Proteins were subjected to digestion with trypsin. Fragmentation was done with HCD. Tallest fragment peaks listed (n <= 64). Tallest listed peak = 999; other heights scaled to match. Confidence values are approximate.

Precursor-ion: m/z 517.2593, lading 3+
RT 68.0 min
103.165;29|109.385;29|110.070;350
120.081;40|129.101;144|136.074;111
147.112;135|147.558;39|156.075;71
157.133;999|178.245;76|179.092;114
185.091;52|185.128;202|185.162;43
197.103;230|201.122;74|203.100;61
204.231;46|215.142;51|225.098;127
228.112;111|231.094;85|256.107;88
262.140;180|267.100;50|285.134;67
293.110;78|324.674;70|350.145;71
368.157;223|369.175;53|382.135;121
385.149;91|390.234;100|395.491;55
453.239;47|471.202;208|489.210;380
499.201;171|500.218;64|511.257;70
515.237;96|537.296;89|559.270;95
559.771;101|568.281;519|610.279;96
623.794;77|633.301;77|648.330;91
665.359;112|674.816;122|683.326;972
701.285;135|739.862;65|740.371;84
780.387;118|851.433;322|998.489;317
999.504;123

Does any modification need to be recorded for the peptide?
Nope.

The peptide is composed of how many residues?
The peptide is 13 residues long.

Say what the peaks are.
110.070 -> immonium H, 120.081 -> immonium F, 129.101 -> y1-H2O, 147.112 -> y1, 157.133 -> a2, 185.128 -> b2, 262.140 -> y2, 285.134 -> HF internal, 324.674 -> y5-NH3²⁺, 350.145 -> TEH-H2O internal, 368.157 -> TEH internal, 390.234 -> y3, 511.257 -> parent-H2O³⁺, 537.296 -> y4, 559.270 -> y9-H2O²⁺, 559.771 -> y9-NH3²⁺, 568.281 -> y9²⁺, 623.794 -> y10-H2O²⁺, 648.330 -> y5-NH3, 665.359 -> y5, 674.816 -> y11-NH3²⁺, 683.326 -> y11²⁺, 739.862 -> y12²⁺, 740.371 -> y12²⁺ 13C, 780.387 -> y6, 851.433 -> y7, 998.489 -> y8

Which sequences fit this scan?
1. AITEHFADQFKDK: confident

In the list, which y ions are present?
y1, y2, y3, y4, y5, y6, y7, y8, y9, y11 and y12.

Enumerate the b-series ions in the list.
b2.

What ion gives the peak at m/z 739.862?
At m/z 739.862 the ion is y12²⁺, which denotes the last 12 residues (ITEHFADQFKDK), charge 2+.

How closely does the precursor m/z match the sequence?
Since the calculated m/z is 517.2597, the error works out to -0.8 ppm.